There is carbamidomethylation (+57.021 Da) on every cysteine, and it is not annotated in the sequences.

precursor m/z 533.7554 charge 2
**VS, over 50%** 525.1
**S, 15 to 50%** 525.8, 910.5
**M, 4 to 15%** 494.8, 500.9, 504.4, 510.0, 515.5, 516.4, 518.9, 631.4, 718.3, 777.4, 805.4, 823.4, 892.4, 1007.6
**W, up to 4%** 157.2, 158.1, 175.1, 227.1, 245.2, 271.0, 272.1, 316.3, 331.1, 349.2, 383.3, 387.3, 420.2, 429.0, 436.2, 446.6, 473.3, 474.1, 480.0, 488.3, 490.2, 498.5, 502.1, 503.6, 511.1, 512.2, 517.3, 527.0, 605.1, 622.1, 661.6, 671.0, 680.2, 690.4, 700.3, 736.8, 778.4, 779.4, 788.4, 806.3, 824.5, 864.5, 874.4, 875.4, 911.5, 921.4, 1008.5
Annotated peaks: y1 at 175.1 | y4 at 436.2 | parent-H2O^2+ at 525.1 | b6 at 631.4 | b7 at 718.3 | a8 at 777.4 | y8 at 823.4 | y8 isotope at 824.5 | a9 at 864.5 | b9-H2O at 874.4 | y9 at 910.5 | y9 isotope at 911.5
Putative peptide: RSGSGWSSSR
Probability correct: 99%
Mods: none; Molecular formula: C42H67N17O16; Theoretical neutral mass: 1065.4952 Da; Precursor error: +1.0 ppm; Share of listed intensity explained: 49%; Bond coverage: 5 of 9; Protein: Hornerin (HRNR, Q86YZ3); Location: 1028-1037; Termini: one end was not made by the enzyme

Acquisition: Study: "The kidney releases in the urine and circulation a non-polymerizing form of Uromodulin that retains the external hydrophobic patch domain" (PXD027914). Taxonomy: Homo sapiens. The sample: method: Orbitrap Fusion Lumos, trypsin digest, CID. The proteins had been digested by trypsin. Spectra were acquired by CID fragmentation. Fragment m/z values are accurate only to about 0.5.